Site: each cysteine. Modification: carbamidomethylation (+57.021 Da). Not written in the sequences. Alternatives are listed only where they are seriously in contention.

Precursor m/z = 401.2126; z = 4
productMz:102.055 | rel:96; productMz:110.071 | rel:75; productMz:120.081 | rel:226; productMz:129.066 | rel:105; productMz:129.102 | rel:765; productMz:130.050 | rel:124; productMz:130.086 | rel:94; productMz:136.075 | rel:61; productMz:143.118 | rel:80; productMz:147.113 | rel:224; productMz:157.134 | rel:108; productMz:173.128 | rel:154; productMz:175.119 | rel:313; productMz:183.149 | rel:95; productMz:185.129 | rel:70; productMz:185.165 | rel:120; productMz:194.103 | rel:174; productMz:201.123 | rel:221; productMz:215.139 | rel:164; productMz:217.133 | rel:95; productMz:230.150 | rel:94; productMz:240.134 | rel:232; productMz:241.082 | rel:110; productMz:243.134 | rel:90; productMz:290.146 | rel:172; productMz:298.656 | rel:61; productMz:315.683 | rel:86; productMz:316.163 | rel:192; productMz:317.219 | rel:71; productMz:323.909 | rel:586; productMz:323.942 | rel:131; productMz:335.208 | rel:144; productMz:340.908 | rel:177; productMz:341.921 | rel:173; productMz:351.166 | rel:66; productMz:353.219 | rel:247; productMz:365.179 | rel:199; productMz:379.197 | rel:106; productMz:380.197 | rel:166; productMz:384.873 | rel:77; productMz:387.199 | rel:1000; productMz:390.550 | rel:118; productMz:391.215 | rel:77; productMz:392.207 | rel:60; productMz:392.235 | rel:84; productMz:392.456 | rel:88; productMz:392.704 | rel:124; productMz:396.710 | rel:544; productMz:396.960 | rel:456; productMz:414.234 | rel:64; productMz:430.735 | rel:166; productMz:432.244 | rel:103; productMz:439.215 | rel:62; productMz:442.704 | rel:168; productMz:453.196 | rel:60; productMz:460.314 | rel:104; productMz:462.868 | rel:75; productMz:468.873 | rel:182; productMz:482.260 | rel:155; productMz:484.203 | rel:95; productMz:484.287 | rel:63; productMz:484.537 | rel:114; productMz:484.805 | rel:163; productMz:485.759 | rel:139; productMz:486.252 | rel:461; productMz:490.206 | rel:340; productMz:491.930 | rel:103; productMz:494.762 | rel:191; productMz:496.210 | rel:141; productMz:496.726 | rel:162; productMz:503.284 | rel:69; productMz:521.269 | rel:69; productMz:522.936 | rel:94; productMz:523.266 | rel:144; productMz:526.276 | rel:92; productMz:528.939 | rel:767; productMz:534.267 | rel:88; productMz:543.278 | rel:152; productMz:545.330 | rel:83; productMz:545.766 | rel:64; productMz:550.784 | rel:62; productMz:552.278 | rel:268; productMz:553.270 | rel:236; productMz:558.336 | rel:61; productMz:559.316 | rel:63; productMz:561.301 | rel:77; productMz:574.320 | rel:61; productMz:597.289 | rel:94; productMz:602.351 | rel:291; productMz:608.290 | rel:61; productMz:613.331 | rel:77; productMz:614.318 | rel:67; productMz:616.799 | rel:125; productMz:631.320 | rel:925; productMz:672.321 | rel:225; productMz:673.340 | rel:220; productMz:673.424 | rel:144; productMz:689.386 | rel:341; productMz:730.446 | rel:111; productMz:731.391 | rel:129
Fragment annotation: 102.06 [imm E] | 120.08 [b(2)-H2O 2+] | 175.12 [y(1)] | 194.10 [y(3) 2+] | 240.13 [b(2)-NH3] | 290.15 [y(2)] | 298.66 [b(5)-H2O 2+] | 316.16 [y(5) 2+] | 353.22 [b(3)-NH3] | 387.20 [y(3)] | 396.71 [parent-H2O 4+] | 396.96 [parent-NH3 4+] | 430.74 [y(7) 2+] | 482.26 [b(4)-NH3] | 485.76 [y(8)-H2O 2+] | 486.25 [int(KLED)] | 491.93 [y(12) 3+] | 494.76 [y(8) 2+] | 526.28 [b(9)-NH3 2+] | 534.27 [y(4)] | 543.28 [y(9)-H2O 2+] | 552.28 [y(9) 2+] | 597.29 [b(5)-NH3] | 608.29 [y(10)-NH3 2+] | 614.32 [b(5)] | 616.80 [y(10) 2+] | 631.32 [y(5)] | 673.34 [y(11) 2+]
Best candidate: QKLEDQTKPFPDR (near certain, 99%)
Precursor mass error: +0.2 ppm | Matched intensity: 40% | Bonds covered: 11 of 12 | Measured neutral mass: 1600.821 Da

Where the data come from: The sample: run type: standard. Frag. method: HCD. No biological sample was used; the peptides were synthesised.